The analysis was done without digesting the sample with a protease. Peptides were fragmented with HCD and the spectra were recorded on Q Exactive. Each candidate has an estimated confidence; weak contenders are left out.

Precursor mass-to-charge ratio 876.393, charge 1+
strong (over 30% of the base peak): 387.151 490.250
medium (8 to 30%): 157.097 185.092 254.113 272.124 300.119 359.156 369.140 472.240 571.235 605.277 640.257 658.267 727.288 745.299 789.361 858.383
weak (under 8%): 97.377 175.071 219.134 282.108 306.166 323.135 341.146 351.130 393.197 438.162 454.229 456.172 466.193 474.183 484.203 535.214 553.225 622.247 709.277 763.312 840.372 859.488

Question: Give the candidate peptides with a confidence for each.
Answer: SPSDPSSSL, very strong

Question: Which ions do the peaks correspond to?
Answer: a2 = 157.10 | int SS = 175.07 | b2 = 185.09 | y2 = 219.13 | b3 = 272.12 | int PSD-H2O = 282.11 | int PSD = 300.12 | y3 = 306.17 | a4 = 359.16 | b4-H2O = 369.14 | b4 = 387.15 | y4 = 393.20 | b5-H2O = 466.19 | y5-H2O = 472.24 | b5 = 484.20 | y5 = 490.25 | b6-H2O = 553.23 | b6 = 571.24 | y6 = 605.28 | b7-H2O = 640.26 | b7 = 658.27 | b8-H2O = 727.29 | b8 = 745.30 | y8 = 789.36 | prec-H2O = 858.38

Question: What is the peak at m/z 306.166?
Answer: Peak at m/z 306.166, assigned y3: the last 3 residues (SSL), charge 1+.